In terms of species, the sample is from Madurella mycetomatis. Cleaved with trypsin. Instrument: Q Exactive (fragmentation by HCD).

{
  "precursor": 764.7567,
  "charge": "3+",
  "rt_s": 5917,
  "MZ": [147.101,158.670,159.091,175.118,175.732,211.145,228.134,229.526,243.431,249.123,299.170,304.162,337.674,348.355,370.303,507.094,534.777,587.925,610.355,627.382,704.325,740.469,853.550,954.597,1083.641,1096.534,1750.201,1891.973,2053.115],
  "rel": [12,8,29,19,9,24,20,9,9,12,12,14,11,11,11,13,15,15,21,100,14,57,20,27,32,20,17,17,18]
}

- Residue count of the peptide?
  Residues: 20.

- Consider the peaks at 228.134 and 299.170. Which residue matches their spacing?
  With a residue mass of 71.037, alanine (A) matches the gap of 71.036.

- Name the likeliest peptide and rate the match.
  VQAGKPVDDWIETLLPLLER (prob. 99%)

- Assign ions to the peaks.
  175.12 y1, 304.16 y2, 627.38 y5, 740.47 y6, 853.55 y7, 954.60 y8, 1083.64 y9, 228.13 b2, 299.17 b3, 1096.53 b10, 610.36 y5-NH3, 211.15 int. LP, 159.09 imm(W)

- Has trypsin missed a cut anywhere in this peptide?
  Missed sites: 0.

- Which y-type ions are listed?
  y1, y2, y5, y6, y7, y8 and y9.

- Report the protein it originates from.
  6-phosphogluconate dehydrogenase, decarboxylating (MMYC01_202866, A0A175W9A6), residues 104 to 123.